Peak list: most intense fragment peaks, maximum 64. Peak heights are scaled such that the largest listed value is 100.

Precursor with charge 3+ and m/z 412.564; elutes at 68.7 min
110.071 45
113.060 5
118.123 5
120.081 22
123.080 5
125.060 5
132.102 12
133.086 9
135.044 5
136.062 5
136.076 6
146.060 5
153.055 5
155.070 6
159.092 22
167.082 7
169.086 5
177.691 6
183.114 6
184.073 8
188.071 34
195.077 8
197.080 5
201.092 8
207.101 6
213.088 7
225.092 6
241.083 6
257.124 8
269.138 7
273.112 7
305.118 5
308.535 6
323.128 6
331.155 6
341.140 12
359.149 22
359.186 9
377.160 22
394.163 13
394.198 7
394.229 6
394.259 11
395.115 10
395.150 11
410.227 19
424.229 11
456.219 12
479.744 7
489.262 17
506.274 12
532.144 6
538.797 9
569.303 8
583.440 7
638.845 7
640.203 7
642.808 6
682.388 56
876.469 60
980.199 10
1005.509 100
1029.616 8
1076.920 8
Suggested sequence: RPSDLIHGEVL
How sure: 99%
Other possibilities: n/a
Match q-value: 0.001
Residues whose order the peaks leave open: R1-D4
Identified fragments:
110.071 45 H immonium
113.060 5 ?
118.123 5 ?
120.081 22 ?
123.080 5 ?
125.060 5 ?
132.102 12 y1
133.086 9 ?
135.044 5 ?
136.062 5 ?
136.076 6 ?
146.060 5 ?
153.055 5 ?
155.070 6 ?
159.092 22 ?
167.082 7 ?
169.086 5 ?
177.691 6 ?
183.114 6 ?
184.073 8 ?
188.071 34 ?
195.077 8 ?
197.080 5 ?
201.092 8 ?
207.101 6 ?
213.088 7 ?
225.092 6 ?
241.083 6 ?
257.124 8 ?
269.138 7 ?
273.112 7 ?
305.118 5 ?
308.535 6 ?
323.128 6 ?
331.155 6 ?
341.140 12 ?
359.149 22 ?
359.186 9 ?
377.160 22 ?
394.163 13 ?
394.198 7 ?
394.229 6 ?
394.259 11 ?
395.115 10 ?
395.150 11 ?
410.227 19 b7 2+
424.229 11 ?
456.219 12 b4
479.744 7 ?
489.262 17 ?
506.274 12 ?
532.144 6 ?
538.797 9 ?
569.303 8 b5
583.440 7 ?
638.845 7 ?
640.203 7 ?
642.808 6 ?
682.388 56 b6
876.469 60 b8
980.199 10 ?
1005.509 100 b9
1029.616 8 ?
1076.920 8 ?

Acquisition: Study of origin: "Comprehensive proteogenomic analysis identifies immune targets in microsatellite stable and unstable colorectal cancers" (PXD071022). The sample under study is from Homo sapiens. The sample: material: primary tumor tissue (rectum); clinical group: rectum adenocarcinoma; extract: HLA class I peptides (W6/32 immunoprecipitation). The peptides were not produced by a protease digestion step. Data acquired on Orbitrap Ascend.